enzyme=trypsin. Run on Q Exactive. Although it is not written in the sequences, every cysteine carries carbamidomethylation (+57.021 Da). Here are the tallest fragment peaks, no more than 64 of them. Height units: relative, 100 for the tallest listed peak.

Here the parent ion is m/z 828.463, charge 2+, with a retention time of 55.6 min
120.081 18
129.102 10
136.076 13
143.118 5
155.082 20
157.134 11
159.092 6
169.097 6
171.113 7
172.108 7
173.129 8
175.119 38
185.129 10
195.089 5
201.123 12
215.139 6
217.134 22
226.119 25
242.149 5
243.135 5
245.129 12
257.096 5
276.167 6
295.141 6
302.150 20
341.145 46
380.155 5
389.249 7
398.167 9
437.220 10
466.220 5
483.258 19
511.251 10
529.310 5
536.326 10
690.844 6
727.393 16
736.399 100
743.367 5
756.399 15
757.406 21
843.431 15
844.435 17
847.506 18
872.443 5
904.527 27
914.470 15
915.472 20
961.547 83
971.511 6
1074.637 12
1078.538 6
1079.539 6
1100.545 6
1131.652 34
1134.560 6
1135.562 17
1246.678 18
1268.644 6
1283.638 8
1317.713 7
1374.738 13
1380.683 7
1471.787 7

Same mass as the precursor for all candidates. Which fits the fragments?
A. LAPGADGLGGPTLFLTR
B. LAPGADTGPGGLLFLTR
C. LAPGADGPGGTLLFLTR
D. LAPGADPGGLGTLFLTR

Answer: A

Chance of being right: 0.99
Marked peaks:
| m/z | ion |
|---|---|
| 120.081 | Imm-F |
| 143.118 | internal GL-CO |
| 155.082 | internal PG |
| 157.134 | a2 |
| 169.097 | internal AP |
| 171.113 | internal GL |
| 175.119 | y1 |
| 185.129 | b2 |
| 215.139 | internal TL |
| 226.119 | internal APG |
| 276.167 | y2 |
| 341.145 | internal PGAD |
| 389.249 | y3 |
| 398.167 | internal PGADG |
| 511.251 | internal PGADGL |
| 529.310 | y10-NH3(2+) |
| 536.326 | y4 |
| 727.393 | y15-H2O(2+) |
| 736.399 | y15(2+) |
| 847.506 | y7 |
| 904.527 | y8 |
| 961.547 | y9 |
| 1074.637 | y10 |
| 1131.652 | y11 |
| 1246.678 | y12 |
| 1317.713 | y13 |
| 1374.738 | y14 |
| 1471.787 | y15 |